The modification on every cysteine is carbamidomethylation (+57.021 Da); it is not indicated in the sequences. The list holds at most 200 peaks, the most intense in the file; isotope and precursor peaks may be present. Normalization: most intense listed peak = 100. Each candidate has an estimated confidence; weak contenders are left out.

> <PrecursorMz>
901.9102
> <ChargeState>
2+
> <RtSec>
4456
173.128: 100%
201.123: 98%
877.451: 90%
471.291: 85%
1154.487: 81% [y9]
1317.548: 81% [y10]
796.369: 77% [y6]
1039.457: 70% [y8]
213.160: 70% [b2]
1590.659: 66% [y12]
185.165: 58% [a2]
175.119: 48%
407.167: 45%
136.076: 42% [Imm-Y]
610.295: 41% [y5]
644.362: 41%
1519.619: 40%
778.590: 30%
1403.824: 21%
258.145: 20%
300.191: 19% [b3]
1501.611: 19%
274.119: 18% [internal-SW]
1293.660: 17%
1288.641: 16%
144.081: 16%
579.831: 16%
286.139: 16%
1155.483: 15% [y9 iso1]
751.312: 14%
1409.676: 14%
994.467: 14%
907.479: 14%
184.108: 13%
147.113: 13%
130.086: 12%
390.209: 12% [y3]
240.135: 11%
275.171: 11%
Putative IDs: {"LVSWYDNEWGYSNR(me)": "55%"}

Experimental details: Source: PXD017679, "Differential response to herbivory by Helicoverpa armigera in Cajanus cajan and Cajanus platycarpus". Sampled organism(s): Cajanus cajan. Experimental condition: material: leaf. The proteins had been digested by trypsin. The instrument used was Q Exactive HF.